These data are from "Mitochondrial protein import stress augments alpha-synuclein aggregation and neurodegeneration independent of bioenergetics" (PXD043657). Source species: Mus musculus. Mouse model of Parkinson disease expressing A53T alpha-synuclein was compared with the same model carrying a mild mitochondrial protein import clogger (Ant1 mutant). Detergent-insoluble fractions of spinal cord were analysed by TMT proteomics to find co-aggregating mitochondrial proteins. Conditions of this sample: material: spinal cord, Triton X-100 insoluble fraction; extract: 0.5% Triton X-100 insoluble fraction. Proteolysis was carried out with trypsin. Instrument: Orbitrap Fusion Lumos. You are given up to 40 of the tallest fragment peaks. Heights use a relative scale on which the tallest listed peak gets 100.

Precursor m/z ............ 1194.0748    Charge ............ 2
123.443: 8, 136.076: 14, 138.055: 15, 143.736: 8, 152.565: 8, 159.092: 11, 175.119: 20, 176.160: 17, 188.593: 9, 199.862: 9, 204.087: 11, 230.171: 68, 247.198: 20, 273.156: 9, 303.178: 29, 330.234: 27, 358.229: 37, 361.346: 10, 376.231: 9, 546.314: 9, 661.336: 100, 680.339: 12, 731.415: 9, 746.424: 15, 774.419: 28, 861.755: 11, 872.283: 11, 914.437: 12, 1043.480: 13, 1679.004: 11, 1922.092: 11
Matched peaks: 175.119 is y1 | 303.178 is y3 | 680.339 is y6 | 914.437 is y8 | 1043.480 is y9 | 358.229 is b1 | 546.314 is b3 | 661.336 is b4 | 774.419 is b5 | 330.234 is a1 | 746.424 is a5 | 136.076 is immonium Y | 159.092 is immonium W | 230.171 is intact tag
Proposed sequence: [+229.1629]-QSTDLPTGWEEAYTFEGAR, probability 99%
Elemental formula: C103[13C]4H156N25[15N]O36; Precursor mass error: +2.9 ppm; Share of listed intensity explained: 68%; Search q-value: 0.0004; Taxon: Mus musculus; Observed mass: 2386.135 Da; Residues the ladder does not order: S2-T3, P6-E10, A12-Y13, T14-E16, G17-A18